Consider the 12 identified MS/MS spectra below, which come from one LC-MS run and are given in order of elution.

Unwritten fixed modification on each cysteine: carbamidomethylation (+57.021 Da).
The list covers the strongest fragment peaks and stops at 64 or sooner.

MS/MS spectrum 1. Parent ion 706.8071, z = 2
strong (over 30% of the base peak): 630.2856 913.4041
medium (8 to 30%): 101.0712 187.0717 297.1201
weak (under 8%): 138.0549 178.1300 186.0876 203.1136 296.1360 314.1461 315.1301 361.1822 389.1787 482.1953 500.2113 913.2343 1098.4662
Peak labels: 361.1822 [y3 +EGR]; 630.2856 [y6 +PGD]; 913.4041 [y9 +PGE]; 187.0717 [b2 +GE]; 315.1301 [b3 +Q]; 500.2113 [b5 +GQ]; 297.1201 [b3-H2O]; 482.1953 [b5-H2O]; 186.0876 [internal QG]; 314.1461 [internal QGQ]; 101.0712 [imm. Q]
First choice: GEQGQPGEPGDEGR (0.90)
Precursor mass error: +2.3 ppm
Share of listed intensity explained: 87%
Observed mass: 1411.600 Da

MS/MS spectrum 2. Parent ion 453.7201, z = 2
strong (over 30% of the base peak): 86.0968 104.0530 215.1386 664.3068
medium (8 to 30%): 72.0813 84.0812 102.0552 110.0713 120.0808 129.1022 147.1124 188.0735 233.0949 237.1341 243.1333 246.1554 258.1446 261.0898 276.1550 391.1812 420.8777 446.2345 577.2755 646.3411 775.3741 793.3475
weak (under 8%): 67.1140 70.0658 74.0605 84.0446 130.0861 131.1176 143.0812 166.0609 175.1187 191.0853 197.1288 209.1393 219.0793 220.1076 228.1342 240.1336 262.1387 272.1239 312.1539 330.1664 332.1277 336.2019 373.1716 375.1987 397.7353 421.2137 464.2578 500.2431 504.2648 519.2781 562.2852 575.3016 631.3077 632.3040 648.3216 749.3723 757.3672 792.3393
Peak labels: 175.1187 [y1 +R]; 246.1554 [y2 +A]; 375.1987 [y3 +E]; 446.2345 [y4 +A]; 577.2755 [y5 +M]; 664.3068 [y6 +S]; 793.3475 [y7 +E]; 243.1333 [b2 +LE]; 330.1664 [b3 +S]; 312.1539 [b3-H2O]; 215.1386 [a2]; 191.0853 [internal SM-CO]; 219.0793 [internal SM]; 272.1239 [internal AEA]; 332.1277 [internal MAE]; 84.0446 [imm. E-H2O]; 86.0968 [imm. L/I]; 102.0552 [imm. E]; 104.0530 [imm. M]
First choice: LESMAEAR (0.99)
Precursor mass error: -2.2 ppm
Share of listed intensity explained: 56%
Observed mass: 905.426 Da

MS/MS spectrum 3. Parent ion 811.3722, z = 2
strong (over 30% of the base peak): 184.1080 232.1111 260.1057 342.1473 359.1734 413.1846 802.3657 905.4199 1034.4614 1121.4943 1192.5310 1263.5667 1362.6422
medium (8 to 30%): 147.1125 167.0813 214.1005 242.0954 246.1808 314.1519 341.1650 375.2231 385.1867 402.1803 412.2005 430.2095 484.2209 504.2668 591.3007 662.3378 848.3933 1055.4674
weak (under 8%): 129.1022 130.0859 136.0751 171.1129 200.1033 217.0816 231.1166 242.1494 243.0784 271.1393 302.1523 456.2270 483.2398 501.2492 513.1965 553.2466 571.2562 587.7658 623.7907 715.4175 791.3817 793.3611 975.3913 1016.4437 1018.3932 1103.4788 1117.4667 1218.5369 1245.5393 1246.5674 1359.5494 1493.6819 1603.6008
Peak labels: 147.1125 [y1 +K]; 246.1808 [y2 +V]; 375.2231 [y3 +E]; 504.2668 [y4 +E]; 591.3007 [y5 +S]; 662.3378 [y6 +A]; 791.3817 [y7 +E]; 848.3933 [y8 +G]; 905.4199 [y9 +G]; 1034.4614 [y10 +E]; 1121.4943 [y11 +S]; 1192.5310 [y12 +A]; 1263.5667 [y13 +A]; 1362.6422 [y14 +V]; 1493.6819 [y15 +M]; 260.1057 [b2 +QM]; 359.1734 [b3 +V]; 430.2095 [b4 +A]; 501.2492 [b5 +A]; 129.1022 [y1-H2O]; 130.0859 [y1-NH3]; 1016.4437 [y10-H2O]; 1103.4788 [y11-H2O]; 587.7658 [y12-H2O 2+]; 242.0954 [b2-H2O]; 243.0784 [b2-NH3]; 341.1650 [b3-H2O]; 342.1473 [b3-NH3]; 412.2005 [b4-H2O]; 413.1846 [b4-NH3]; 483.2398 [b5-H2O]; 484.2209 [b5-NH3]; 571.2562 [b6-NH3]; 1359.5494 [b14-NH3]; 232.1111 [a2]; 802.3657 [precursor-H2O 2+]; 171.1129 [internal VA]; 217.0816 [internal SE]; 231.1166 [internal MV]; 242.1494 [internal VAA]; 302.1523 [internal MVA]
First choice: QMVAASEGGEASEEVK (0.99)
Precursor mass error: -0.2 ppm
Share of listed intensity explained: 87%
Observed mass: 1620.730 Da

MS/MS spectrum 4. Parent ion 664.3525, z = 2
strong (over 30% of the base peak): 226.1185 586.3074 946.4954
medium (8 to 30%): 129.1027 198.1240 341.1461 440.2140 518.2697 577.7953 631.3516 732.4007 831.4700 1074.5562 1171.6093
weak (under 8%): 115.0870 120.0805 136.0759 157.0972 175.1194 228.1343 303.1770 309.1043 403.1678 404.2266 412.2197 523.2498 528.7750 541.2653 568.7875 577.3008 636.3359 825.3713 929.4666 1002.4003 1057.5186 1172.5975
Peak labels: 175.1194 [y1 +R]; 303.1770 [y2 +Q]; 404.2266 [y3 +T]; 518.2697 [y4 +N]; 631.3516 [y5 +L]; 732.4007 [y6 +T]; 831.4700 [y7 +V]; 946.4954 [y8 +D]; 1074.5562 [y9 +Q]; 1171.6093 [y10 +P]; 586.3074 [y10 2+]; 157.0972 [b2 +GV]; 929.4666 [y8-NH3]; 528.7750 [y9-H2O 2+]; 577.3008 [y10-H2O 2+]; 577.7953 [y10-NH3 2+]; 129.1027 [a2]; 198.1240 [internal PQ-CO]; 226.1185 [internal PQ]; 228.1343 [internal LN]; 341.1461 [internal PQD]; 440.2140 [internal VPQD]; 541.2653 [internal PQDVT]
First choice: GVPQDVTLNTQR (0.99)
Precursor mass error: +1.0 ppm
Share of listed intensity explained: 91%
Observed mass: 1326.690 Da

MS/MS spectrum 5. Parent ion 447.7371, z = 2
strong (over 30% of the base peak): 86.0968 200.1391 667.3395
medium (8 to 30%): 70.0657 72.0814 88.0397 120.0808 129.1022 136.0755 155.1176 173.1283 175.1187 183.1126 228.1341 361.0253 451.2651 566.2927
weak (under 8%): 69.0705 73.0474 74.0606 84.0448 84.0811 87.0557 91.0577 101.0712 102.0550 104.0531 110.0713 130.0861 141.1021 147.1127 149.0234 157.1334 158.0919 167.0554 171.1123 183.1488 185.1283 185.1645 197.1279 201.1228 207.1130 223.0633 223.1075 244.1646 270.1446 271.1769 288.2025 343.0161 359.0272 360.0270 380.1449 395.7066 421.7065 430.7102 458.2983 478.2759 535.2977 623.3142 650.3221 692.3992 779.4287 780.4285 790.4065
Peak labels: 175.1187 [y1 +R]; 288.2025 [y2 +I]; 451.2651 [y3 +Y]; 566.2927 [y4 +D]; 667.3395 [y5 +T]; 780.4285 [y6 +I]; 228.1341 [b2 +NI]; 158.0919 [y1-NH3]; 271.1769 [y2-NH3]; 87.0557 [a1]; 200.1391 [a2]; 380.1449 [internal TDY]; 74.0606 [imm. T]; 86.0968 [imm. L/I]; 88.0397 [imm. D]; 136.0755 [imm. Y]
First choice: NITDYIR (0.99)
Precursor mass error: -1.2 ppm
Share of listed intensity explained: 60%
Observed mass: 893.460 Da

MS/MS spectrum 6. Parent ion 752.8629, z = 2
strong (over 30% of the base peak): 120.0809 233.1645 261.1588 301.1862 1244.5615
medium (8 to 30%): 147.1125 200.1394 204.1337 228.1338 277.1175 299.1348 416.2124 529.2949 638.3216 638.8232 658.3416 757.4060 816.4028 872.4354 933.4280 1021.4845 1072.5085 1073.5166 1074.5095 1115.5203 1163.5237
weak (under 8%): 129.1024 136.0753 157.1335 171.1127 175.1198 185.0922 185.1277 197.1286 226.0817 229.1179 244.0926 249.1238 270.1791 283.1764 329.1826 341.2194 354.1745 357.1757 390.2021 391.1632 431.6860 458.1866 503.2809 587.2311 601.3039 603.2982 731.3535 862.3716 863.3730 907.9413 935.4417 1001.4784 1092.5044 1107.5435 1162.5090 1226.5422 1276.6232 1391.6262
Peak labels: 147.1125 [y1 +K]; 204.1337 [y2 +G]; 301.1862 [y3 +P]; 416.2124 [y4 +D]; 529.2949 [y5 +I]; 658.3416 [y6 +E]; 757.4060 [y7 +V]; 872.4354 [y8 +D]; 1001.4784 [y9 +E]; 1115.5203 [y10 +N]; 1244.5615 [y11 +E]; 1391.6262 [y12 +F]; 261.1588 [b2 +IF]; 390.2021 [b3 +E]; 129.1024 [y1-H2O]; 283.1764 [y3-H2O]; 1226.5422 [y11-H2O]; 233.1645 [a2]; 226.0817 [internal EN-H2O]; 229.1179 [internal VE]; 244.0926 [internal EN]; 249.1238 [internal FE-CO]; 277.1175 [internal FE]; 391.1632 [internal FEN]; 458.1866 [internal NEDV]; 120.0809 [imm. F]
First choice: IFENEDVEIDPGK (0.99)
Precursor mass error: +1.3 ppm
Share of listed intensity explained: 63%
Observed mass: 1503.711 Da

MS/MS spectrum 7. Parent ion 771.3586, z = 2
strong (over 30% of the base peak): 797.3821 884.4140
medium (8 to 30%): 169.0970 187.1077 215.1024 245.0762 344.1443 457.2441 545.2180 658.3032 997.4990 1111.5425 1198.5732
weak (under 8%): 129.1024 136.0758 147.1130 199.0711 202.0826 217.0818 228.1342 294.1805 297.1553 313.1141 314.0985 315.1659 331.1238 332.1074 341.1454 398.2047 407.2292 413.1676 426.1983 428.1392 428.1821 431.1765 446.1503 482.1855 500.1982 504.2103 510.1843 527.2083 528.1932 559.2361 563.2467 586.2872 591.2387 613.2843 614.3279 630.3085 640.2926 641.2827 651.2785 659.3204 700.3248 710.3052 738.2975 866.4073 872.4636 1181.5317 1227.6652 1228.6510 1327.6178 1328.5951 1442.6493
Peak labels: 147.1130 [y1 +K]; 294.1805 [y2 +F]; 457.2441 [y3 +Y]; 586.2872 [y4 +E]; 700.3248 [y5 +N]; 797.3821 [y6 +P]; 884.4140 [y7 +S]; 997.4990 [y8 +I]; 1111.5425 [y9 +N]; 1198.5732 [y10 +S]; 1327.6178 [y11 +E]; 1442.6493 [y12 +D]; 215.1024 [b2 +VD]; 344.1443 [b3 +E]; 431.1765 [b4 +S]; 545.2180 [b5 +N]; 658.3032 [b6 +I]; 129.1024 [y1-H2O]; 866.4073 [y7-H2O]; 413.1676 [b4-H2O]; 527.2083 [b5-H2O]; 528.1932 [b5-NH3]; 640.2926 [b6-H2O]; 641.2827 [b6-NH3]; 187.1077 [a2]; 630.3085 [a6]; 199.0711 [internal ES-H2O]; 202.0826 [internal SN]; 217.0818 [internal ES]; 228.1342 [internal NI]; 245.0762 [internal DE]; 297.1553 [internal SNI-H2O]; 313.1141 [internal ESN-H2O]; 314.0985 [internal DES-H2O]; 315.1659 [internal SNI]; 331.1238 [internal ESN]; 332.1074 [internal DES]; 341.1454 [internal PNE]; 446.1503 [internal DESN]; 504.2103 [internal PNEY]; 651.2785 [internal PNEYF]; 136.0758 [imm. Y]
First choice: VDESNISPNEYFK (0.99)
Precursor mass error: -1.2 ppm
Share of listed intensity explained: 83%
Observed mass: 1540.703 Da

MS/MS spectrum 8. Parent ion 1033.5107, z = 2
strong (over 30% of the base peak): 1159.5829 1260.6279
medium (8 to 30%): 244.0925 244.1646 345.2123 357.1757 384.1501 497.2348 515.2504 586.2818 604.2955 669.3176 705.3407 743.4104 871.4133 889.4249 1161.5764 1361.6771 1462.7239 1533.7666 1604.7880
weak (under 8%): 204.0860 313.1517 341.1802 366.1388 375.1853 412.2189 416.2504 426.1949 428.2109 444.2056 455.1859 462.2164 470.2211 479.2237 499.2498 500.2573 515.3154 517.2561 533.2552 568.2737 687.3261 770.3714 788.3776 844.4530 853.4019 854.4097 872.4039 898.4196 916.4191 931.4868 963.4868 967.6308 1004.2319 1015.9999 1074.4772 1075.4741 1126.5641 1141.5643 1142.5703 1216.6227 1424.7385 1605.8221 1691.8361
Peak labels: 244.1646 [y2 +PK]; 345.2123 [y3 +T]; 416.2504 [y4 +A]; 515.3154 [y5 +V]; 743.4104 [y7 +PM]; 844.4530 [y8 +T]; 931.4868 [y9 +S]; 1159.5829 [y11 +PM]; 1260.6279 [y12 +T]; 1361.6771 [y13 +T]; 1462.7239 [y14 +T]; 1533.7666 [y15 +A]; 1604.7880 [y16 +A]; 1691.8361 [y17 +S]; 375.1853 [b4]; 462.2164 [b5 +S]; 533.2552 [b6 +A]; 604.2955 [b7 +A]; 705.3407 [b8 +T]; 1141.5643 [y11-H2O]; 1142.5703 [y11-NH3]; 244.0925 [b3-H2O]; 357.1757 [b4-H2O]; 444.2056 [b5-H2O]; 515.2504 [b6-H2O]; 586.2818 [b7-H2O]; 687.3261 [b8-H2O]; 788.3776 [b9-H2O]; 889.4249 [b10-H2O]
First choice: SSSLSAATTTPMSTPMVATPK (0.99)
Precursor mass error: -0.1 ppm
Share of listed intensity explained: 69%
Observed mass: 2065.007 Da

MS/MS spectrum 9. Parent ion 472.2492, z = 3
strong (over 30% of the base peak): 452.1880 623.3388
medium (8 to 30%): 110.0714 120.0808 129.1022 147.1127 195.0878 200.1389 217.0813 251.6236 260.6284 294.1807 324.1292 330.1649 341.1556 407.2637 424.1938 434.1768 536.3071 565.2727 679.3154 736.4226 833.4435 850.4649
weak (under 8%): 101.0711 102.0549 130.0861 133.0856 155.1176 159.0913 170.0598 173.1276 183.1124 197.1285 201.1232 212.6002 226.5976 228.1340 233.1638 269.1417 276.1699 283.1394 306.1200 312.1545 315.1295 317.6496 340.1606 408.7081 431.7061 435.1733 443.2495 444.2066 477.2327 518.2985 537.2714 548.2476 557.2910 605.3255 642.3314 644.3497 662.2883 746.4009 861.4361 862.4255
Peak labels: 147.1127 [y1 +K]; 294.1807 [y2 +F]; 407.2637 [y3 +L]; 536.3071 [y4 +E]; 623.3388 [y5 +S]; 736.4226 [y6 +I]; 850.4649 [y7 +N]; 195.0878 [b2 +HG]; 324.1292 [b3 +E]; 452.1880 [b4 +Q]; 226.5976 [b4 2+]; 565.2727 [b5 +I]; 283.1394 [b5 2+]; 679.3154 [b6 +N]; 340.1606 [b6 2+]; 129.1022 [y1-H2O]; 130.0861 [y1-NH3]; 276.1699 [y2-H2O]; 518.2985 [y4-H2O]; 605.3255 [y5-H2O]; 833.4435 [y7-NH3]; 306.1200 [b3-H2O]; 434.1768 [b4-H2O]; 548.2476 [b5-NH3]; 662.2883 [b6-NH3]; 431.7061 [b8-NH3 2+]; 424.1938 [a4]; 173.1276 [internal IS-CO]; 183.1124 [internal IS-H2O]; 200.1389 [internal IN-CO]; 201.1232 [internal IS]; 217.0813 [internal SE]; 228.1340 [internal IN]; 312.1545 [internal ISE-H2O]; 315.1295 [internal GEQ]; 330.1649 [internal ISE]; 443.2495 [internal ISEL]; 444.2066 [internal NISE]; 477.2327 [internal SELF]; 101.0711 [imm. Q]; 102.0549 [imm. E]; 110.0714 [imm. H]; 120.0808 [imm. F]
First choice: HGEQINISELFK (0.99)
Precursor mass error: +0.4 ppm
Share of listed intensity explained: 84%
Observed mass: 1413.726 Da

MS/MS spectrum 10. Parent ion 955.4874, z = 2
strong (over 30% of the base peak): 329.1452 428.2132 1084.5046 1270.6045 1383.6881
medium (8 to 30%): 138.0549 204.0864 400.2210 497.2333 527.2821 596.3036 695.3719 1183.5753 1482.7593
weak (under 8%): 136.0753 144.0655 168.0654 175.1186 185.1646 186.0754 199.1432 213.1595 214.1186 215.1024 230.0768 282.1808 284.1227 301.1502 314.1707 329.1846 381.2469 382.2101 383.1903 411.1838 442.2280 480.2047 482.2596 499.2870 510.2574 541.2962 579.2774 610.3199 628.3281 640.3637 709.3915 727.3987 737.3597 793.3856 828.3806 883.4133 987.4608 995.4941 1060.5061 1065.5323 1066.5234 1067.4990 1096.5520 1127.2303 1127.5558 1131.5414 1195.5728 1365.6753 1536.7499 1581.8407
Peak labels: 175.1186 [y1 +R]; 737.3597 [y6]; 987.4608 [y8 +SY]; 1084.5046 [y9 +P]; 1183.5753 [y10 +V]; 1270.6045 [y11 +S]; 1383.6881 [y12 +I]; 1482.7593 [y13 +V]; 214.1186 [b2 +VN]; 329.1452 [b3 +D]; 428.2132 [b4 +V]; 527.2821 [b5 +V]; 640.3637 [b6 +I]; 727.3987 [b7 +S]; 1365.6753 [y12-H2O]; 411.1838 [b4-NH3]; 510.2574 [b5-NH3]; 709.3915 [b7-H2O]; 301.1502 [a3]; 400.2210 [a4]; 499.2870 [a5]; 185.1646 [internal VI-CO]; 199.1432 [internal VV]; 213.1595 [internal VI]; 215.1024 [internal DV]; 230.0768 [internal ND]; 314.1707 [internal DVV]; 136.0753 [imm. Y]
First choice: VNDVVISVPSYFTNAER (0.99)
Precursor mass error: +1.1 ppm
Share of listed intensity explained: 71%
Observed mass: 1908.960 Da

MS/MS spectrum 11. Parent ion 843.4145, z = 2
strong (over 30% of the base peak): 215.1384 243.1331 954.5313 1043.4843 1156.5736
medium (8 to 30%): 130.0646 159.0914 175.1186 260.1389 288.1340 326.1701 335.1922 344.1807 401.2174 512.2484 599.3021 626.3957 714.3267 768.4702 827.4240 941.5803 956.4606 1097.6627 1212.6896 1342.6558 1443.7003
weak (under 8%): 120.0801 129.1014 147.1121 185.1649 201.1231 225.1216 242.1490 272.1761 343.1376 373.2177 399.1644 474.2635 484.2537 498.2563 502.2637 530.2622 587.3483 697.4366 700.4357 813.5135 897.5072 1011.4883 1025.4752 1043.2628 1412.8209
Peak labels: 147.1121 [y1 +K]; 335.1922 [y3 +ST]; 498.2563 [y4 +Y]; 599.3021 [y5 +T]; 714.3267 [y6 +D]; 827.4240 [y7 +L]; 956.4606 [y8 +E]; 1043.4843 [y9 +S]; 1156.5736 [y10 +L]; 1342.6558 [y11 +W]; 1443.7003 [y12 +T]; 243.1331 [b2 +LE]; 344.1807 [b3 +T]; 530.2622 [b4 +W]; 129.1014 [y1-H2O]; 1025.4752 [y9-H2O]; 225.1216 [b2-H2O]; 326.1701 [b3-H2O]; 512.2484 [b4-H2O]; 215.1384 [a2]; 502.2637 [a4]; 201.1231 [internal LS]; 260.1389 [internal TW-CO]; 288.1340 [internal TW]; 401.2174 [internal TWL]; 159.0914 [imm. W]
First choice: LETWLSELDTYSTK (0.99)
Precursor mass error: -3.0 ppm
Share of listed intensity explained: 70%
Observed mass: 1684.814 Da

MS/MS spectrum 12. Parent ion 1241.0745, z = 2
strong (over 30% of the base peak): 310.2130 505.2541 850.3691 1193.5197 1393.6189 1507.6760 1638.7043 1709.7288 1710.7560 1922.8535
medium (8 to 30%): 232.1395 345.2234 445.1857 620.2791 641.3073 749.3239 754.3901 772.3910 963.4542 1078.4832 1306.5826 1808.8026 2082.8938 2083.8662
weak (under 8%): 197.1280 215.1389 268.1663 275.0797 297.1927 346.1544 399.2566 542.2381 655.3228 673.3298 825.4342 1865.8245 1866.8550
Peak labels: 232.1395 [y2 +GR]; 345.2234 [y3 +L]; 505.2541 [y4 +C]; 620.2791 [y5 +D]; 749.3239 [y6 +E]; 850.3691 [y7 +T]; 963.4542 [y8 +L]; 1078.4832 [y9 +D]; 1193.5197 [y10 +D]; 1306.5826 [y11 +L]; 1393.6189 [y12 +S]; 1507.6760 [y13 +N]; 1638.7043 [y14 +M]; 1709.7288 [y15 +A]; 1808.8026 [y16 +V]; 1865.8245 [y17 +G]; 1922.8535 [y18 +G]; 2082.8938 [y19 +C]; 215.1389 [b2 +LT]; 399.2566 [b4 +LA]; 673.3298 [b7 +CGG]; 772.3910 [b8 +V]; 197.1280 [b2-H2O]; 310.2130 [b3-H2O]; 655.3228 [b7-H2O]; 754.3901 [b8-H2O]; 825.4342 [b9-H2O]; 275.0797 [internal CGG]
First choice: LTLACGGVAMNSLDDLTEDCLGR (0.99)
Precursor mass error: -0.0 ppm
Share of listed intensity explained: 83%
Observed mass: 2480.134 Da

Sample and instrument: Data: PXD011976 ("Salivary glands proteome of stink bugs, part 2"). Material from Nezara viridula was analysed. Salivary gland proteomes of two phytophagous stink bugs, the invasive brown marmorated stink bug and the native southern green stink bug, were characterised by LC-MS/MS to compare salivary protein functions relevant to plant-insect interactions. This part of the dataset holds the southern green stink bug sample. Salivary glands from four mature females dissected, crushed and sonicated in extraction buffer; reduced, alkylated, cleaned up with a 2D Clean-Up Kit, digested in solution with trypsin; LC-MS/MS on Q Exactive Plus, positive ion mode. Conditions of this sample: material: salivary glands; sex and stage: mature female; extract: soluble protein extract, trypsin digest. The proteins were cleaved with trypsin. Acquired on Q Exactive Plus.